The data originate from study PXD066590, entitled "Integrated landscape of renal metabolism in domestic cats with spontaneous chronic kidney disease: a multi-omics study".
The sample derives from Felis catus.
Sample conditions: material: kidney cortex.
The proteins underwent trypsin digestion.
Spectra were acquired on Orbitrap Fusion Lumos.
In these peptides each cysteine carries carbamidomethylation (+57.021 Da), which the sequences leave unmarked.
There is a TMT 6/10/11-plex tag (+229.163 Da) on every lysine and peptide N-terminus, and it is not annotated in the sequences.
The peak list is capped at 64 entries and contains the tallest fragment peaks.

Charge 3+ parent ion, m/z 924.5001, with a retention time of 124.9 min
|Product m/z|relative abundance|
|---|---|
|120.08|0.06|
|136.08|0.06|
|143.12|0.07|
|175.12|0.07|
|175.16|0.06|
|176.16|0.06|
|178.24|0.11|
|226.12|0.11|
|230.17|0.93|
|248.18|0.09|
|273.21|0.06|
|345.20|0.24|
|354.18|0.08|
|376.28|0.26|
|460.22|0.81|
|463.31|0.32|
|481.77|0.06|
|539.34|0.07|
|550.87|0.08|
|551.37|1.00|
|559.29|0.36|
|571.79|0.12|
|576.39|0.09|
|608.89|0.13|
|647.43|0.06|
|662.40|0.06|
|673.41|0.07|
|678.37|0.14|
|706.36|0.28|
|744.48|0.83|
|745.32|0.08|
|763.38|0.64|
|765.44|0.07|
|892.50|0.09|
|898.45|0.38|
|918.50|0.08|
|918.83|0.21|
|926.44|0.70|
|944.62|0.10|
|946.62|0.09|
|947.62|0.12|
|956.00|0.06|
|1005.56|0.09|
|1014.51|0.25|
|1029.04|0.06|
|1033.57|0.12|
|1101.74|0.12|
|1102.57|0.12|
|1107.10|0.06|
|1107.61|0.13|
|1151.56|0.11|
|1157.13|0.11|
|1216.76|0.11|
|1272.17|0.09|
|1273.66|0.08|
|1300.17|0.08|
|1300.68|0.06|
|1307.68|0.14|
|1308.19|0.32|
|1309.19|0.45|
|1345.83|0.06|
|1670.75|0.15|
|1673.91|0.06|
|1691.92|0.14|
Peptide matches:
#1 DDVFGYPQQFEDKPALSK | 99%
Theoretical neutral mass: 2770.4786 Da
Cleavages seen: 15 of 17
Source protein: ubiquitinyl hydrolase 1 (USP9X, A0ABI7VT63)
Location: 1620-1637
Taxon: Felis catus
Observed mass: 2770.478 Da
Fragment annotation: Imm-F 120.08 | Imm-Y 136.08 | internal PQ 226.12 | intact tag 230.17 | b1 345.20 | internal PQQ 354.18 | y1 376.28 | b2 460.22 | y2 463.31 | y6^2+ 551.37 | b3 559.29 | y3 576.39 | y7^2+ 608.89 | y4 647.43 | y8^2+ 673.41 | a4 678.37 | b4 706.36 | y5 744.48 | internal PQQFED 745.32 | b5 763.38 | a6 898.45 | parent-18^3+ 918.50 | parent-17^3+ 918.83 | b6 926.44 | b13^2+ 1014.51 | y14^2+ 1033.57 | y6 1101.74 | y15^2+ 1107.10 | y15^2+ isotope 1107.61 | b8 1151.56 | y7 1216.76 | b12 1670.75